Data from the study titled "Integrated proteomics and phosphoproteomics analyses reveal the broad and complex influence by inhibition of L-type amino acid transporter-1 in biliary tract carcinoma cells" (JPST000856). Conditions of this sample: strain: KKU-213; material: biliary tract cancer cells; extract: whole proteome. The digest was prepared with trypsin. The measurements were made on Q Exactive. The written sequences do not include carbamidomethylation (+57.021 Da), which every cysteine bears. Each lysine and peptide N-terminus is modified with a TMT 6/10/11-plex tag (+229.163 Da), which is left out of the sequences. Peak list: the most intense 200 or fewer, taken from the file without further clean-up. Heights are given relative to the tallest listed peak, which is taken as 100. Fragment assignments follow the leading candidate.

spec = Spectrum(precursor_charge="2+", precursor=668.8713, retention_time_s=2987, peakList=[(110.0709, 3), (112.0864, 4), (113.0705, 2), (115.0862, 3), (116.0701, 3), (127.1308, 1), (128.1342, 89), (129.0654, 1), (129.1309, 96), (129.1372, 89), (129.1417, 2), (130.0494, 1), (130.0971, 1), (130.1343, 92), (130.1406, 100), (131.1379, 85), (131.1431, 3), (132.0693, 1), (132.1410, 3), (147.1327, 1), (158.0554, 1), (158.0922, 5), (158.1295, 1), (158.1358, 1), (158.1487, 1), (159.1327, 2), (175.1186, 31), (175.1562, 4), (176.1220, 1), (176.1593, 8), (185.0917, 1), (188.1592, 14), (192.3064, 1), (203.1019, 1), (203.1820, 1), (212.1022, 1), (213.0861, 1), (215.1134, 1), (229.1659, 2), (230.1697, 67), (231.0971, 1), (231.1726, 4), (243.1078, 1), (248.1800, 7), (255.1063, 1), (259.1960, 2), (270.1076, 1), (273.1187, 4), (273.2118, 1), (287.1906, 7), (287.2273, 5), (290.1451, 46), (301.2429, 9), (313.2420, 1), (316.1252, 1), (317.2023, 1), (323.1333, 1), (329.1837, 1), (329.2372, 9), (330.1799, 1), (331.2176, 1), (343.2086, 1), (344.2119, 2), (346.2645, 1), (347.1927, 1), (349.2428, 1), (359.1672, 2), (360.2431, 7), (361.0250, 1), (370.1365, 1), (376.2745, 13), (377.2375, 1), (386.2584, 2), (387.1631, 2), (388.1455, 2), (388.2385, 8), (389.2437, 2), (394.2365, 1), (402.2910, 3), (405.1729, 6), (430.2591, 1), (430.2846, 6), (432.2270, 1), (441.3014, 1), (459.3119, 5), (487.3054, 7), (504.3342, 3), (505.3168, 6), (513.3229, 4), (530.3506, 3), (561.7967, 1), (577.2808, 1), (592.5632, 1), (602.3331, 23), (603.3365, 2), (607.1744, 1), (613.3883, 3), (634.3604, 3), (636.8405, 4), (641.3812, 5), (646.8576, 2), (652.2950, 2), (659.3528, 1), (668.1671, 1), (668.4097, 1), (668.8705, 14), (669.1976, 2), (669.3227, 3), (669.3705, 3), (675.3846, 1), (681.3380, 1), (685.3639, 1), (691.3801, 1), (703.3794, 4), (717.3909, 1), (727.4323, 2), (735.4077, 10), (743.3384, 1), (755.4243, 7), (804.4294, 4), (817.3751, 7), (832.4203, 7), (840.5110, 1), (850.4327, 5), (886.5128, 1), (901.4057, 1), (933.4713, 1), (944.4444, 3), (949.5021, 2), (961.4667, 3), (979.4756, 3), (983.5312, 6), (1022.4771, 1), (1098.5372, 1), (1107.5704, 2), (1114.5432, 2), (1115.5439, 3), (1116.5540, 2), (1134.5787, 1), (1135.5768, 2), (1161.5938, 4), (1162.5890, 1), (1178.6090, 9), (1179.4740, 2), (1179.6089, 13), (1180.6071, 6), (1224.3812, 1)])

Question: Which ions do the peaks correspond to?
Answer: [(127.1308, "reporter ion"), (128.1342, "reporter ion"), (129.1309, "reporter ion"), (129.1372, "reporter ion"), (129.1417, "reporter ion"), (130.1343, "reporter ion"), (130.1406, "reporter ion"), (131.1379, "reporter ion"), (131.1431, "reporter ion"), (132.1410, "reporter ion 13C"), (230.1697, "tag ion"), (231.1726, "tag ion 13C"), (259.1960, "a1"), (287.1906, "b1"), (360.2431, "a2"), (376.2745, "y1"), (388.2385, "b2"), (389.2437, "b2 13C"), (459.3119, "a3"), (487.3054, "b3"), (505.3168, "y2"), (602.3331, "b4"), (603.3365, "b4 13C"), (634.3604, "y3"), (668.8705, "prec^2"), (669.3705, "prec^2 13C"), (675.3846, "a5"), (685.3639, "b5-H2O"), (703.3794, "b5"), (717.3909, "y4-H2O"), (735.4077, "y4"), (804.4294, "a6"), (832.4203, "b6"), (850.4327, "y5"), (933.4713, "a7"), (944.4444, "b7-NH3"), (949.5021, "y6"), (961.4667, "b7")]

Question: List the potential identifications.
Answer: GTVN[+0.9840]TEEK (prob. 99%)